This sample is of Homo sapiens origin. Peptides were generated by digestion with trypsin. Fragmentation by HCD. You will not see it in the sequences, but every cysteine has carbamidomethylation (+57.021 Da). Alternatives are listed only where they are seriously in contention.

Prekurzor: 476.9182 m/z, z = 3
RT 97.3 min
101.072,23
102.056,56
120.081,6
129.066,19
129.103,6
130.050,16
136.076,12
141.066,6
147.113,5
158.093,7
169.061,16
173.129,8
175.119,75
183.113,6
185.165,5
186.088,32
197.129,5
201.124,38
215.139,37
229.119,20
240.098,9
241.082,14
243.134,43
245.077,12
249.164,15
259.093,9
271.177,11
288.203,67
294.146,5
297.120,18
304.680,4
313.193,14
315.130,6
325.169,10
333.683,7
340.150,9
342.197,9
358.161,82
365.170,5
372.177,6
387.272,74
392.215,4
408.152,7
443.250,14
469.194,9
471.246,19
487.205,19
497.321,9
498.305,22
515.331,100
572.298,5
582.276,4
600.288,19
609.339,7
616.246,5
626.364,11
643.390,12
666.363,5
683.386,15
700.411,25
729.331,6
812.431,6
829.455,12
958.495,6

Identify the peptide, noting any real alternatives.
1) IEDLEEGQQVIR: high, 99%

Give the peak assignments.
101.072	Q immonium
102.056	E immonium
158.093	y1-NH3
175.119	y1
186.088	int. GQ
201.124	int. DL-CO
215.139	a2
229.119	int. DL
241.082	int. EE-H2O
243.134	b2
245.077	int. ED
259.093	int. EE
271.177	y2-NH3
288.203	y2
297.120	int. EGQ-H2O
315.130	int. EGQ
340.150	b3-H2O
342.197	y6-NH3²⁺
358.161	b3
372.177	int. LEE
387.272	y3
443.250	a4
471.246	b4
487.205	int. EDLE
497.321	y4-H2O
498.305	y4-NH3
515.331	y4
572.298	a5
582.276	b5-H2O
600.288	b5
626.364	y5-NH3
643.390	y5
683.386	y6-NH3
700.411	y6
729.331	b6
812.431	y7-NH3
829.455	y7
958.495	y8

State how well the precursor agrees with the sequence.
We calculate m/z 476.9158, so the error is +5.0 ppm.

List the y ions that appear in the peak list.
y1, y2, y3, y4, y5, y6, y7 and y8.

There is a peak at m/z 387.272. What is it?
The signal at m/z 387.272 is annotated y3: the last 3 residues (VIR), charge 1+.